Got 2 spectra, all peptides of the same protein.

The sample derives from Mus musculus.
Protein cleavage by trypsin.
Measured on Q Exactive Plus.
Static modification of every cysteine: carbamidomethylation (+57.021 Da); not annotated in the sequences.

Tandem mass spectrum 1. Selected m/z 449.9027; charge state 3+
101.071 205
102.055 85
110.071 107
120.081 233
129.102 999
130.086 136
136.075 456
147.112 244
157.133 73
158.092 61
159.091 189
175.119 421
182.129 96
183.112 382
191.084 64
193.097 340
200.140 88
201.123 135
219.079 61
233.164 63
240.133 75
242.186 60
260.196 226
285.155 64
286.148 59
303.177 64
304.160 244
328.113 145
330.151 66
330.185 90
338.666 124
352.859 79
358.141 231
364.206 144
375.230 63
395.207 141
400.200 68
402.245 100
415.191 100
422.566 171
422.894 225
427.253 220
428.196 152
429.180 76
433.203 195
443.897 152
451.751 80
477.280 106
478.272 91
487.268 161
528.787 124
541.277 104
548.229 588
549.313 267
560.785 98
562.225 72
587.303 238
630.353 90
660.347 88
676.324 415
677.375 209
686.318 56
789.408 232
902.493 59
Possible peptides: {"QVM(+15.99)ALLKDEER": "near certain"}
Peak identities: a1 at 101.07; imm. E at 102.06; y1-NH3 at 158.09; y1 at 175.12; internal M(+15.99)A-CO at 191.08; a2 at 200.14; internal M(+15.99)A at 219.08; internal LK at 242.19; y2-H2O at 286.15; y2 at 304.16; y5-NH3^2 at 330.15; y5^2 at 338.67; b3-NH3 at 358.14; y6^2 at 395.21; y3-H2O at 415.19; b4-H2O at 428.20; b4-NH3 at 429.18; y3 at 433.20; p-H2O^3 at 443.90; y7^2 at 451.75; y8^2 at 487.27; y9-CH4SO^2 at 528.79; b5-H2O at 541.28; y4 at 548.23; y9^2 at 560.79; y5 at 676.32; y6 at 789.41; y7 at 902.49

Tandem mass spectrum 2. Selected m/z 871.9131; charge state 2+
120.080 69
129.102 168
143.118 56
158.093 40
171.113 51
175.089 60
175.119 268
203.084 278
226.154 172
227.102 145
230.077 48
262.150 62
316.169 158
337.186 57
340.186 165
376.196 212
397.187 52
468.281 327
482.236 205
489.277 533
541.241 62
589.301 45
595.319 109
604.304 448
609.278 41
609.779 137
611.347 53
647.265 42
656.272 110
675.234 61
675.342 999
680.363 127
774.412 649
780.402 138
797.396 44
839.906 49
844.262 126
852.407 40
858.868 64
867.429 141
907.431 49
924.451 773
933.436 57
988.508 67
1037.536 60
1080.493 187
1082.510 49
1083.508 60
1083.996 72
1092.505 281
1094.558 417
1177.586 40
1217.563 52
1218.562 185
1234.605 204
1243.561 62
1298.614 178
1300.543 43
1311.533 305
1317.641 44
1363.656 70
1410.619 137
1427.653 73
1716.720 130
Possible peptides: {"MALEGM(+15.99)GIGSGQLGYSR": "near certain"}
Peak identities: y1-NH3 at 158.09; a2 at 175.09; y1 at 175.12; b2 at 203.08; y2 at 262.15; b3 at 316.17; y4 at 482.24; y5 at 595.32; y7 at 780.40; y8 at 867.43; y9-NH3 at 907.43; y9 at 924.45; y10 at 1037.54; y11 at 1094.56; y13 at 1298.61; y14-CH4SO at 1363.66; y14-NH3 at 1410.62; y14 at 1427.65

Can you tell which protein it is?
Epsin-3 (Epn3, Q91W69).

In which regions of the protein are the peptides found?
QVMALLKDEER (129-139), MALEGMGIGSGQLGYSR (154-170).

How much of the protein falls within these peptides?
The coverage comes to 28 of 636 residues, or 4%.